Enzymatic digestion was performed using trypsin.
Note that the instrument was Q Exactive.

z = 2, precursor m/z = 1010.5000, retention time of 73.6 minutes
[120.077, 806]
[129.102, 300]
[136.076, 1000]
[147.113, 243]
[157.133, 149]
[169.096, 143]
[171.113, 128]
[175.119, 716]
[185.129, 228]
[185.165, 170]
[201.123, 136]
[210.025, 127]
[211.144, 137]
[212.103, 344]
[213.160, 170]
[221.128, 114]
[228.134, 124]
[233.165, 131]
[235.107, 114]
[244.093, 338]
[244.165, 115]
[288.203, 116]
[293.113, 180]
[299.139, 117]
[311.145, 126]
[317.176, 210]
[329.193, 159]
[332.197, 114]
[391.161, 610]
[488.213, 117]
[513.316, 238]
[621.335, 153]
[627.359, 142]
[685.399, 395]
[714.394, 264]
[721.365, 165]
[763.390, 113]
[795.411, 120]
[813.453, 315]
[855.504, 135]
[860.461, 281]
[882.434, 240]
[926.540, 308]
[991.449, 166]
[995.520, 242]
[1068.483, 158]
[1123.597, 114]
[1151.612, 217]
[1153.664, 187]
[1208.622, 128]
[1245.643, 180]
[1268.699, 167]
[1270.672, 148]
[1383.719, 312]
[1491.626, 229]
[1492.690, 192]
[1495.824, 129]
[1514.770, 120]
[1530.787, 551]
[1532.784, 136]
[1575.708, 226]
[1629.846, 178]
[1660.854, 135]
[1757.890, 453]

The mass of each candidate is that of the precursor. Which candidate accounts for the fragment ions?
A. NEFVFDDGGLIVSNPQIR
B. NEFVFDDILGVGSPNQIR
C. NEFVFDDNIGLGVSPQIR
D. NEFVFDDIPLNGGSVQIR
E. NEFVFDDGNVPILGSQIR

A; NEFVFDDGGLIVSNPQIR.

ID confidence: 90%
Ions assigned: y1 +R 175.12; y2 +I 288.20; y4 +PQ 513.32; y5 +N 627.36; y6 +S 714.39; y7 +V 813.45; y8 +I 926.54; y11 +GGL 1153.66; y12 +D 1268.70; y13 +D 1383.72; y14 +F 1530.79; y15 +V 1629.85; b2 +NE 244.09; b3 +F 391.16; int GGL 228.13